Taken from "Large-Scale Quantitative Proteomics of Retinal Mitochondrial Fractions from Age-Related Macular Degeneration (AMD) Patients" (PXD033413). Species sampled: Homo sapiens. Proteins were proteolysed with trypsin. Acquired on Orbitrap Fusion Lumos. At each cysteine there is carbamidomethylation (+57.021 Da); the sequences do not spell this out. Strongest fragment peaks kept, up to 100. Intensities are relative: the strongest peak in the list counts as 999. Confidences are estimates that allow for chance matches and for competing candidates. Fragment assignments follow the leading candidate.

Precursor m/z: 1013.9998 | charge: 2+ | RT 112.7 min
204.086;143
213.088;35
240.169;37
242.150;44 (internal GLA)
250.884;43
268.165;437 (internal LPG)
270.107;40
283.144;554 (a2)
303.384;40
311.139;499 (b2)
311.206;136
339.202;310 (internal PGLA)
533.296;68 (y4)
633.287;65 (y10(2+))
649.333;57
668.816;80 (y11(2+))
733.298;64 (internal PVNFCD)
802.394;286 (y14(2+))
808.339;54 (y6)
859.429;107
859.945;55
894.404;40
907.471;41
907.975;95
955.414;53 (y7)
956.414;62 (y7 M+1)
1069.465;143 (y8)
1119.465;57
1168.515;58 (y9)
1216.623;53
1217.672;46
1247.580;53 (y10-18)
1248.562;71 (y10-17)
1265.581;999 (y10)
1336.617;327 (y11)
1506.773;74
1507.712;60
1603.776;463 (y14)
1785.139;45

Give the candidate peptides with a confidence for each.
FYLPGLAPVNFCDEEKK (prob. 99%)

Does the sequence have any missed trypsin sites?
Cleavage was missed after K16, for a total of 1.